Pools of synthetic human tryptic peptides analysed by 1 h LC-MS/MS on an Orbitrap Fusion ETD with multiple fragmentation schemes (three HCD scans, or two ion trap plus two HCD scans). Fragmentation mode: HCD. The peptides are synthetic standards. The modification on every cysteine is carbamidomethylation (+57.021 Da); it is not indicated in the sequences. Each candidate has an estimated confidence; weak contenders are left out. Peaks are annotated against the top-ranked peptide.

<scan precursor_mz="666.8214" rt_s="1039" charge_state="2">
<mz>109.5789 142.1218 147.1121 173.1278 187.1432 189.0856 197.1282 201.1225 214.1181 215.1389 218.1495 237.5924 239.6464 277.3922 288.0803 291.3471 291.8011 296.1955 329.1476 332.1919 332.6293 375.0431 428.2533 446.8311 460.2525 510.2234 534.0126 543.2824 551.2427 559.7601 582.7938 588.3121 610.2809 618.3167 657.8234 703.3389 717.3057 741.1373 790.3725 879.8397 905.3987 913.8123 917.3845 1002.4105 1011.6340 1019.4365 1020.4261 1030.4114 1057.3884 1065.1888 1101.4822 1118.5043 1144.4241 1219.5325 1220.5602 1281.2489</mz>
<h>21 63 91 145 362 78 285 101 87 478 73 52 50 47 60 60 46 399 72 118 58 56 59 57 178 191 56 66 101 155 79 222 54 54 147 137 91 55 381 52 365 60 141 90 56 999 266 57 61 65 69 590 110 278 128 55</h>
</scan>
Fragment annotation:
147.11	y1
187.14	a2
197.13	b2-H2O
201.12	y2-NH3
214.12	internal-VN
215.14	b2
218.15	y2
296.20	b3-H2O
329.15	internal-VND
332.19	y3
428.25	b4
460.25	y5
510.22	y10^2
543.28	b5
551.24	y11-NH3^2
559.76	y11^2
588.31	y6
610.28	y12^2
657.82	precursor-H2O^2
703.34	y7
790.37	y8
905.40	y9
1002.41	y10-NH3
1019.44	y10
1101.48	y11-NH3
1118.50	y11
1219.53	y12
Candidate: ITVNDSDQGANAK
Estimated probability: 99%
Modified residues: none
Share of listed intensity explained: 74%
Backbone bonds with an ion: 11 of 12
Observed mass: 1331.628 Da